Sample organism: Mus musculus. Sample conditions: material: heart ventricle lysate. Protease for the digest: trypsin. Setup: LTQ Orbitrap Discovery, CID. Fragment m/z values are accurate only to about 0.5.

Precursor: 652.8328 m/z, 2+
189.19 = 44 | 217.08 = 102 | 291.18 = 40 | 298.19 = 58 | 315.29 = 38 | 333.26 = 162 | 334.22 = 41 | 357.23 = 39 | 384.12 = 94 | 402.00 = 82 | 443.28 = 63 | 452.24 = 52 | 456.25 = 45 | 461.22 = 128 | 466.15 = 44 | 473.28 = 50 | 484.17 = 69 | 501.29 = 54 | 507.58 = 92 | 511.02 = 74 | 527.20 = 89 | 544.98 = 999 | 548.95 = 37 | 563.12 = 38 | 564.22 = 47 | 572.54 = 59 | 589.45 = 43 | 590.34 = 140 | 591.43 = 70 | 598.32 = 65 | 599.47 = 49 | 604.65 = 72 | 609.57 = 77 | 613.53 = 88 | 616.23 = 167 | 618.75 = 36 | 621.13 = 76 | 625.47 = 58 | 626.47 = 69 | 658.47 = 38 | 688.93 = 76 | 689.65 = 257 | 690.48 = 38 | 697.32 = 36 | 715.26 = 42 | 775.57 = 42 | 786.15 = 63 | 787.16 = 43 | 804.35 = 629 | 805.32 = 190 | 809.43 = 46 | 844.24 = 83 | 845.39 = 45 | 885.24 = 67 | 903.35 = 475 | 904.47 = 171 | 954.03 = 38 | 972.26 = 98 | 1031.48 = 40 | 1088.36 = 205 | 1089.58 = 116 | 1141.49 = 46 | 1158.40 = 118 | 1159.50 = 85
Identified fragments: 217.08 [b2] | 333.26 [y2] | 384.12 [b4-18] | 402.00 [b4] | 452.24 [y7^2] | 461.22 [y3] | 484.17 [b5-17] | 501.29 [b5] | 544.98 [y9^2] | 590.34 [y4] | 591.43 [y4 M+1] | 616.23 [b6] | 697.32 [b7-18] | 715.26 [b7] | 804.35 [y6] | 805.32 [y6 M+1] | 844.24 [b8] | 845.39 [b8 M+1] | 903.35 [y7] | 904.47 [y7 M+1] | 972.26 [b9] | 1031.48 [y8] | 1088.36 [y9] | 1141.49 [b10-17] | 1158.40 [b10] | 1159.50 [b10 M+1]
Candidate: SEGQVDVEKWK
Reliability: 99%
PTMs: none | Elemental formula: C57H89N15O20 | Precursor error: +7.8 ppm | Intensity explained: 65% | Bond coverage: 9 of 10 | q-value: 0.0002 | From protein: Ryanodine receptor 2 (Ryr2, E9Q401) | Residues: 89-99 | Species: Mus musculus